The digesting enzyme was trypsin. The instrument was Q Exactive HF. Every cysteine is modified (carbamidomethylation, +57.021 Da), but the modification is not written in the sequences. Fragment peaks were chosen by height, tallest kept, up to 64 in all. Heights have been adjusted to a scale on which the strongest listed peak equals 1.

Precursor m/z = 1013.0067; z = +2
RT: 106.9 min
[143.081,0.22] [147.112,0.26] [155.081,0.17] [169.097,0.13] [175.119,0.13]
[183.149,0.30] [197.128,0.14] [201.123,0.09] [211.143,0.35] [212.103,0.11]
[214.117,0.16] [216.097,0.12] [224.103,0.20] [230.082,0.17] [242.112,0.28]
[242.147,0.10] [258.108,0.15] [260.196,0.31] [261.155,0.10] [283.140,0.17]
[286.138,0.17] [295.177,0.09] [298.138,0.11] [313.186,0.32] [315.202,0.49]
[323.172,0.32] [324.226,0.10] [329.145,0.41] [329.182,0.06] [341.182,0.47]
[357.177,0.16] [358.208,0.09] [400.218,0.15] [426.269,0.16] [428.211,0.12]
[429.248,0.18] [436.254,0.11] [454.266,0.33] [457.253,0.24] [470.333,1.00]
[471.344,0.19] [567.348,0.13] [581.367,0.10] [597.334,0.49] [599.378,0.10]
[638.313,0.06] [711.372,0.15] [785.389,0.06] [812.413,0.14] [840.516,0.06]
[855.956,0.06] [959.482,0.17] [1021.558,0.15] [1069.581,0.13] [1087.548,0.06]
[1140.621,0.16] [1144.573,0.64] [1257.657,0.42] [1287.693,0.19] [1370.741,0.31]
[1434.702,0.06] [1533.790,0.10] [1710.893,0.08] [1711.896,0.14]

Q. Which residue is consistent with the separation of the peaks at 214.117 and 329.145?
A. Between the peaks lies a gap of 115.028, matching aspartate (D), for which the residue mass is 115.027.

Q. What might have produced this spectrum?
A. {"AAADVYM[+15.9949]FANDQLEPLIK": "99%"}

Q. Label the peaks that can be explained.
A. y1 (147.112), y2 (260.196), y4 (470.333), y5 (599.378), y7 (840.516), y9 (1069.581), y10 (1140.621), y11 (1287.693), b2 (143.081), b3 (214.117), b4 (329.145), b5 (428.211), y5-H2O (581.367), y13-CH4SO (1533.790), a5 (400.218), internal AAD (258.108), internal ADV (286.138), internal PLI (324.226), internal DQL (357.177)